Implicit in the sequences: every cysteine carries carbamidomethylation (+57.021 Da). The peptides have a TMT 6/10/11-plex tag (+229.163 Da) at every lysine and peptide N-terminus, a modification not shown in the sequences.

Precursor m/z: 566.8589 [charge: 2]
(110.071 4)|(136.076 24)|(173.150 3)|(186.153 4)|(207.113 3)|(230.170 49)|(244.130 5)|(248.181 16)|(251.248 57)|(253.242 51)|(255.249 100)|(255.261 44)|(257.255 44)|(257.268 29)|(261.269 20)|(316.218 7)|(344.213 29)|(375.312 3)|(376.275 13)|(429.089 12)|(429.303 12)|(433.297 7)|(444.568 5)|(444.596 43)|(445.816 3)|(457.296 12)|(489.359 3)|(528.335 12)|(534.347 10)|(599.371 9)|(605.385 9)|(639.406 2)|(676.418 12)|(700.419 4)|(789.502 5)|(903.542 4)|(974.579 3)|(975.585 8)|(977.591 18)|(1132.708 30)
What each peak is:
cleaved tag: 230.170
a1+: 316.218
b1+: 344.213
y1+: 376.275
a2+: 429.303
y2+: 433.297
b2+: 457.296
b3+: 528.335
y3+: 534.347
b4+: 599.371
y4+: 605.385
y5+: 676.418
b5+: 700.419
y6+: 789.502
parent+: 1132.708
Interpretation: NIAATGK [very strong, 99%]
Modified residues: only the fixed ones | Monoisotopic mass: 1131.7018 Da | Precursor error: +1.3 ppm | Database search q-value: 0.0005 | Protein match: Alpha-1,4 glucan phosphorylase (A0A3Q2CIL7) | Location: 848-854 | Species: Cyprinodon variegatus | Precursor neutral mass: 1131.703 Da | Residues the ladder does not order: none

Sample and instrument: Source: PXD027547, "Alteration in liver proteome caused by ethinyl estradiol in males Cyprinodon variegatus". Sample organism: Cyprinodon variegatus. Recorded for this sample: run type: fraction series; material: liver; sex: male; TMT mix: 5 ethinyl estradiol 100 ng/L pools and 5 solvent control (DMSO) pools; time: 7 days exposure. The peptides result from digestion with trypsin. Mass spectrometer: LTQ Orbitrap Elite.